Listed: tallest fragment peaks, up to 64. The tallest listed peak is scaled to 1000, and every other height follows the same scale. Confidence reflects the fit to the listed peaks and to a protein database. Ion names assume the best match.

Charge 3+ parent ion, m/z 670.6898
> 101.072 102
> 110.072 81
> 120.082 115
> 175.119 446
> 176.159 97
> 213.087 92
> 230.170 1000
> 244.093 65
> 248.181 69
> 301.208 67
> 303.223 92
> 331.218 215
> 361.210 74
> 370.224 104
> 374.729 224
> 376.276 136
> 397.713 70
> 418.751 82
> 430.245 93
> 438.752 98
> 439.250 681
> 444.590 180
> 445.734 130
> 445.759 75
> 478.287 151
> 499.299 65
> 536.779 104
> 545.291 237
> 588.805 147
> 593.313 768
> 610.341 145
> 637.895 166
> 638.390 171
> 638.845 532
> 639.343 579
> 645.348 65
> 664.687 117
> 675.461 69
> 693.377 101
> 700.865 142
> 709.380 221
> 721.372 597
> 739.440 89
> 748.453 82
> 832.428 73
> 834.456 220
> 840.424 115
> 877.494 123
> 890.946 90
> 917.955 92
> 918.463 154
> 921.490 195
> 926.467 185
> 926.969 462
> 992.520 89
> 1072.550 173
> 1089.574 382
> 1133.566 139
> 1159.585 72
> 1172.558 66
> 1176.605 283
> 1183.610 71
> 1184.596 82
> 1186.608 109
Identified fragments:
m/z 175.119: y1
m/z 748.453: y4
m/z 374.729: y4++
m/z 877.494: y5
m/z 439.250: y5++
m/z 992.520: y6
m/z 1089.574: y7
m/z 545.291: y7++
m/z 1176.605: y8
m/z 588.805: y8++
m/z 645.348: y9++
m/z 709.380: y10++
m/z 840.424: y12++
m/z 331.218: b1
m/z 478.287: b2
m/z 593.313: b3
m/z 721.372: b4
m/z 834.456: b5
m/z 921.490: b6
m/z 1133.566: b8
m/z 430.245: y5-H2O++
m/z 1072.550: y7-NH3
m/z 536.779: y7-NH3++
m/z 1159.585: y8-NH3
m/z 700.865: y10-NH3++
m/z 303.223: a1
m/z 693.377: a4
m/z 664.687: parent-H2O+++
m/z 213.087: int. PD
m/z 244.093: int. DQ
m/z 101.072: imm(Q)
m/z 120.082: imm(F)
m/z 230.170: tag ion
Sequences that fit:
1. (+229.16)-TFDQLSPDESK(+229.16)ER, 0.99
Modified residues: a TMT 6/10/11-plex tag on the N-terminus and a TMT 6/10/11-plex tag on K11
Chemical formula: C81[13C]8H142N20[15N]2O30
Calculated mass: 2009.0471 Da
Mass error: +0.2 ppm
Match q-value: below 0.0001
Order not shown by the fragments: S10-E12

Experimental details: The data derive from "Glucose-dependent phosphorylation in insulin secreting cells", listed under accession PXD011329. Source organism: Rattus norvegicus. The study asks how glucose stimulation changes protein phosphorylation and kinase activity over time in insulin-secreting rat beta-cells. INS-1E cells were exposed to high glucose (16.7 mM) or kept at low glucose (2.5 mM) for 5, 30 and 60 min. Samples were TMT10plex-multiplexed, so each run holds several conditions, and both phospho-enriched and non-enriched fractions were analysed. Proteins were subjected to digestion with trypsin. Instrument of acquisition: LTQ Orbitrap Elite.